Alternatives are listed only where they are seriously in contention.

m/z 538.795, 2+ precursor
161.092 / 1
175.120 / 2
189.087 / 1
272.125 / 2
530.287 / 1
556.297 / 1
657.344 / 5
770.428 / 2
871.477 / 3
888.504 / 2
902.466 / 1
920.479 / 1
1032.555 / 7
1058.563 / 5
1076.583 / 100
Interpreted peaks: y1 +R 175.12; y7 888.50; b2 +ST 189.09; b8 902.47; y4-NH3 556.30; y5-NH3 657.34; y6-NH3 770.43; y7-NH3 871.48; b3-H2O 272.13; a2 161.09; p-NH3 2+ 530.29; p 1076.58
Sequence: STTLTNRQR, probability 90%
Modified residues: none
Formula: C42H77N17O16
Matched intensity: 90%
Bonds covered: 2 of 8
Protein: DNA-binding protein RFXANK (RFXANK, O14593)
Observed mass: 1075.575 Da

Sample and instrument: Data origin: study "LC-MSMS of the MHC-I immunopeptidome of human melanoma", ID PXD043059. The sample was taken from Homo sapiens. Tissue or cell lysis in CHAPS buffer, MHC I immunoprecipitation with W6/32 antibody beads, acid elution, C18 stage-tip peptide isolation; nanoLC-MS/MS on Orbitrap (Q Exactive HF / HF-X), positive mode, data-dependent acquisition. Protease treatment was omitted before the peptides were measured.